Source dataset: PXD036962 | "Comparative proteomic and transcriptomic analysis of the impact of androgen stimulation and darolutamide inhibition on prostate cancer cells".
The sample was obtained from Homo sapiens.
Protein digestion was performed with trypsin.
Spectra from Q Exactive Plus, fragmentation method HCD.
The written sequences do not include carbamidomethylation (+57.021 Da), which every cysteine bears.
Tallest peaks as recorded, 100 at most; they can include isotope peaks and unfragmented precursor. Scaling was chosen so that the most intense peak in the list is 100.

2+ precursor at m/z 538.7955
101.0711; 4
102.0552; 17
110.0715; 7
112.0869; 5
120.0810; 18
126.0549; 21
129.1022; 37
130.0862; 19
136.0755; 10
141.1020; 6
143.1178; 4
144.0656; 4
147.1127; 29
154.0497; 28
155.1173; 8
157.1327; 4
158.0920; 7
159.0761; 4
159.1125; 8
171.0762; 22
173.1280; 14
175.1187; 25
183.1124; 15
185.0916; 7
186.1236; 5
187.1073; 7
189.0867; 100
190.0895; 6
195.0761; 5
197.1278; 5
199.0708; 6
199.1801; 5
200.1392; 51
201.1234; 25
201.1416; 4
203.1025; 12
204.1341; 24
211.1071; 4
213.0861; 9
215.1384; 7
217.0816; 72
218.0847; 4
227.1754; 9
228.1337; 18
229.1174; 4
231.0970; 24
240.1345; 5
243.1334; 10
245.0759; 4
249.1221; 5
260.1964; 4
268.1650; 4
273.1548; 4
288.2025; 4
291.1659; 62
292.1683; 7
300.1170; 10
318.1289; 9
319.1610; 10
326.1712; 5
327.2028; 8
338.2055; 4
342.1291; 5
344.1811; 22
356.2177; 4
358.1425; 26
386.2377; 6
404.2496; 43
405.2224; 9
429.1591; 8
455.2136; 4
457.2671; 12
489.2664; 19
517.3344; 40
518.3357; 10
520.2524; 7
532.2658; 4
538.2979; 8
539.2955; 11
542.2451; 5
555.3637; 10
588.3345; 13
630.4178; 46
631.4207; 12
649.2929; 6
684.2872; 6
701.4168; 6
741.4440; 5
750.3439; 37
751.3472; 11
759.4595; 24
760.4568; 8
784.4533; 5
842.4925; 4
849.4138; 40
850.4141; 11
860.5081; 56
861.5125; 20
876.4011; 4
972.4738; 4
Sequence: SETELLLSGK
Confidence: very strong, 99%
Not ruled out: -
Modified residues: none
Chemical formula: C46H81N11O18
Share of listed intensity explained: 61%
Bond coverage: 8 of 9
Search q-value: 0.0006
Protein match: Diacylglycerol kinase delta (DGKD, Q16760)
Location: 1050-1059
Taxon: Homo sapiens
Measured neutral mass: 1075.576 Da
Peak labels: 102.0552: Imm-E; 129.1022: y1-H2O+; 130.0862: y1-NH3+; 147.1127: y1+; 173.1280: int LS-CO; 183.1124: int LS-H2O; 186.1236: y2-H2O+; 187.1073: y2-NH3+; 189.0867: a2+; 190.0895: a2+ 13C; 199.0708: b2-H2O+; 199.1801: int LL-CO; 201.1234: int LS; 203.1025: int ET-CO; 204.1341: y2+; 213.0861: int ET-H2O; 215.1384: int EL-CO; 217.0816: b2+; 218.0847: b2+ 13C; 227.1754: int LL; 231.0970: int ET; 243.1334: int EL; 273.1548: y3-H2O+; 291.1659: y3+; 292.1683: y3+ 13C; 300.1170: b3-H2O+; 318.1289: b3+; 326.1712: int TEL-H2O; 338.2055: int ELL-H2O; 344.1811: int TEL; 356.2177: int ELL; 386.2377: y4-H2O+; 404.2496: y4+; 429.1591: b4-H2O+; 457.2671: int TELL; 517.3344: y5+; 518.3357: y5+ 13C; 542.2451: b5-H2O+; 630.4178: y6+; 631.4207: y6+ 13C; 741.4440: y7-H2O+; 759.4595: y7+; 760.4568: y7+ 13C; 842.4925: y8-H2O+; 860.5081: y8+; 861.5125: y8+ 13C
Likely co-fragmented peptide: EVM(+15.99)LVGIGDK, charge 2, m/z 538.79; its peaks: 229.1174: b2+; 319.1610: y3+; 489.2664: y5+; 588.3345: y6+; 701.4168: y7+